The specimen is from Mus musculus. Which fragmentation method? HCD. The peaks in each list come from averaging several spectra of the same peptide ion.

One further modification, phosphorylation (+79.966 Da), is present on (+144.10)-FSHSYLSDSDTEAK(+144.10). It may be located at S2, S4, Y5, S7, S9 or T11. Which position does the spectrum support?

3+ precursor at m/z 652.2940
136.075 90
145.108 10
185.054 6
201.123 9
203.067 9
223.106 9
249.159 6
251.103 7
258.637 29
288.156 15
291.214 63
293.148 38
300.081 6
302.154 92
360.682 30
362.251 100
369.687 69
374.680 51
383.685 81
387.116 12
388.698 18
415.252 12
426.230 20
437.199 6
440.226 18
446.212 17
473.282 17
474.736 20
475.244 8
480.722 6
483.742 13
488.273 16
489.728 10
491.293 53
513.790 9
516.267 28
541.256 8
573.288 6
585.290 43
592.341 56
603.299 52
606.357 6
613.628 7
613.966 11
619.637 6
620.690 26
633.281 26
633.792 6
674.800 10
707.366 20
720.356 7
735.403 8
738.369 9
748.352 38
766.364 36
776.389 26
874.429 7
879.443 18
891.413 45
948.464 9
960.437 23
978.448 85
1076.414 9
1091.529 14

The modification is assigned to S9: (+144.10)-FSHSYLSDS(+79.97)DTEAK(+144.10). A fit to b(7)^2 at 483.742 and b(8)^2 at 541.256 is obtained with S9 and not with S7. Judged by y(4) at 592.341 and y(5) at 707.366, the fit is to S9 and not to T11. The ion evidence from b(5)^2 at 383.685, b(6)^2 at 440.226 and b(5) at 766.364 matches a modified S9 and not a modification on Y5.

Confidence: almost certain, 99%
Assignments: [(136.08, "imm(Y)"), (145.11, "intact tag"), (185.05, "internal SD-H2O"), (201.12, "internal LS"), (203.07, "internal SD"), (223.11, "internal SY-CO"), (251.10, "internal SY"), (258.64, "b(3)^2"), (291.21, "y(1)"), (293.15, "b(4)-H2O^2"), (302.15, "b(4)^2"), (362.25, "y(2)"), (374.68, "b(5)-H2O^2"), (383.69, "b(5)^2"), (388.70, "y(6)-H3PO4^2"), (440.23, "b(6)^2"), (446.21, "y(7)-H3PO4^2"), (473.28, "y(3)-H2O"), (474.74, "b(7)-H2O^2"), (475.24, "b(7)-H2O^2 M+1"), (483.74, "b(7)^2"), (488.27, "a(3)"), (489.73, "y(8)-H3PO4^2"), (491.29, "y(3)"), (516.27, "b(3)"), (541.26, "b(8)^2"), (585.29, "b(4)-H2O"), (592.34, "y(4)"), (603.30, "b(4)"), (619.64, "precursor-H3PO4^3"), (633.28, "b(10)-H3PO4^2"), (633.79, "b(10)-H3PO4^2 M+1"), (707.37, "y(5)"), (738.37, "a(5)"), (748.35, "b(5)-H2O"), (766.36, "b(5)"), (776.39, "y(6)-H3PO4"), (879.44, "b(6)"), (891.41, "y(7)-H3PO4"), (948.46, "b(7)-H2O"), (978.45, "y(8)-H3PO4"), (1076.41, "y(8)"), (1091.53, "y(9)-H3PO4")]